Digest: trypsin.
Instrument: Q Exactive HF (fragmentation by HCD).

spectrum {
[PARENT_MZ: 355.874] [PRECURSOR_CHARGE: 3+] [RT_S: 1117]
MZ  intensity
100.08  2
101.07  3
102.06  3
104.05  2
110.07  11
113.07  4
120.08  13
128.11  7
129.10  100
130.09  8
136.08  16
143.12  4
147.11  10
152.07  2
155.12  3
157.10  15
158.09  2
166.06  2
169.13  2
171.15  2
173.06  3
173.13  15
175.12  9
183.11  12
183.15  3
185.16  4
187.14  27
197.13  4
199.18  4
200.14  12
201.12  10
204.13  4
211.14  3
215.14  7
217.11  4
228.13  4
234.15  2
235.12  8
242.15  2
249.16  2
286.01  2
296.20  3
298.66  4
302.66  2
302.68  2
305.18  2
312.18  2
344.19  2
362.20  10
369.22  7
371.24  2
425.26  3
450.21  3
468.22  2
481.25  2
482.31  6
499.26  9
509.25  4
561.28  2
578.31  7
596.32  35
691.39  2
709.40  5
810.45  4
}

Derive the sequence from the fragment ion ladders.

Taking the precursor at m/z 355.874 with its charge of 3+, we get a neutral mass of 1064.600 Da.

y ions read from the C-terminal end; the starting point is water plus a proton (19.018):
y1 147.11: +128.09 = K
y2 204.13: +57.02 = G
y3 305.18: +101.05 = T
y4 362.20: +57.02 = G
y5 499.26: +137.06 = H
y6 596.32: +97.06 = P
y7 709.40: +113.08 = L/I
y8 810.45: +101.05 = T
Last y ion to MH+: 255.16 = tentatively R + V, order unknown

Together the steps give {255.16}TLPHGTGK, with each open stretch written as its mass. Each L may be isoleucine.

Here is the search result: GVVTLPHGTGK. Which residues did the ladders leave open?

255.16 = GVV (calculated 255.158)
Its calculated mass is 1064.598 Da, and the precursor gives 1064.600.

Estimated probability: 0.99
What each peak is:
147.11  y1
204.13  y2
305.18  y3
362.20  y4
499.26  y5
596.32  y6
298.66  y6^2
709.40  y7
810.45  y8
157.10  b2
130.09  y1-NH3
344.19  y4-H2O
481.25  y5-H2O
578.31  y6-H2O
691.39  y7-H2O
129.10  a2
173.13  int(VT-CO)
183.11  int(VT-H2O)
183.15  int(LP-CO)
187.14  int(TL-CO)
197.13  int(TL-H2O)
201.12  int(VT)
211.14  int(LP)
215.14  int(TL)
235.12  int(PH)
450.21  int(PHGTG)
110.07  Imm-H